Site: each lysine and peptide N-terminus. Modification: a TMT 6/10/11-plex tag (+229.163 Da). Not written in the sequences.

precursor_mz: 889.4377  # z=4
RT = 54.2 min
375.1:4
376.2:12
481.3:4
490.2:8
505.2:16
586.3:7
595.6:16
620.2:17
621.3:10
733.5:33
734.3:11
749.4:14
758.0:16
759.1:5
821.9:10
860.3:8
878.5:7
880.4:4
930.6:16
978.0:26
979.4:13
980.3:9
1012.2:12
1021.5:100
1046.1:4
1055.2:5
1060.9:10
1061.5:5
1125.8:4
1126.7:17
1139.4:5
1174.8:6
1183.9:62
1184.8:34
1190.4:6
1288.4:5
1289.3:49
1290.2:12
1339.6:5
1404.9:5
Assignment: RGDVIDYSSSGVSTNDASPLDPITEEDEK, 90%
PTMs: only the fixed ones; Elemental formula: C144[13C]8H242N36[15N]2O59; Calculated mass: 3553.7313 Da; Mass error: -2.7 ppm; Bonds covered: 10 of 28; Taxon: Homo sapiens
Matched peaks: 376.2 is y(1), 505.2 is y(2), 620.2 is y(3), 749.4 is y(4), 375.1 is y(4)²⁺, 878.5 is y(5), 979.4 is y(6), 490.2 is y(6)²⁺, 758.0 is y(11)²⁺, 733.5 is b(12)²⁺, 1125.8 is b(20)²⁺, 1183.9 is b(21)²⁺, 1288.4 is b(23)²⁺, 1339.6 is b(24)²⁺, 860.3 is y(5)-H2O, 1012.2 is b(18)-H2O²⁺ or b(18)-NH3²⁺, 1060.9 is b(19)-NH3²⁺ or b(19)-H2O²⁺, 980.3 is y(6) 13C

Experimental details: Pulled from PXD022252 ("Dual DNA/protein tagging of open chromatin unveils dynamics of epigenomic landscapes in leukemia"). Source organism: Homo sapiens. Sample conditions: material: nuclear lysate; extract: streptavidin enrichment of biotin-tagged chromatin proteins. The proteins were cleaved with trypsin. Acquisition details: instrument LTQ Orbitrap, fragmentation CID. Fragment tolerance: 0.5 m/z.